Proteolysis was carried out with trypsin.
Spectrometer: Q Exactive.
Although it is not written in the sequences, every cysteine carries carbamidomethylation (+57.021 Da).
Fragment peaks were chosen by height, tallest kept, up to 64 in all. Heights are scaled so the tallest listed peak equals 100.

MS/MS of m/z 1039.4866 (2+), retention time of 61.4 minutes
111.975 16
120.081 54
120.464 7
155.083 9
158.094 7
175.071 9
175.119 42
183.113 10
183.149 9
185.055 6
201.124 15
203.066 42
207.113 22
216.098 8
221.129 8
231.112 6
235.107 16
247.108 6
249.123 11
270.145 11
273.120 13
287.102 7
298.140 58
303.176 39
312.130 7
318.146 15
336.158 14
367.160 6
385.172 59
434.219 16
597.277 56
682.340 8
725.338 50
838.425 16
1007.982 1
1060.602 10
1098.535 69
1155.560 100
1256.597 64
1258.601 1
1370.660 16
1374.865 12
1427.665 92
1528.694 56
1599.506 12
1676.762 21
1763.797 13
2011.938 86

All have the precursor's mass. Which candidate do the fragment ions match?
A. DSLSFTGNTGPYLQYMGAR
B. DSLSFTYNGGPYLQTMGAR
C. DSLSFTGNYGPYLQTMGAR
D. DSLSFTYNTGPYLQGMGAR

Answer: A
Count the b and y ions that match: 13 for A, 6 for B, 8 for C and 6 for D.

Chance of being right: 99%
Identified fragments:
  120.081 immonium F
  155.083 int(GP)
  158.094 y1-NH3
  175.071 a2
  175.119 y1
  183.113 int(SL-H2O)
  185.055 b2-H2O
  201.124 int(SL)
  203.066 b2
  207.113 int(SF-CO)
  216.098 int(NT)
  221.129 int(FT-CO)
  231.112 int(FT-H2O)
  235.107 int(SF)
  249.123 int(FT)
  273.120 int(TGN)
  298.140 b3-H2O
  303.176 y3
  318.146 int(GPY)
  385.172 b4-H2O
  434.219 y4
  597.277 y5
  725.338 y6
  838.425 y7
  1098.535 y9
  1155.560 y10
  1256.597 y11
  1370.660 y12
  1427.665 y13
  1528.694 y14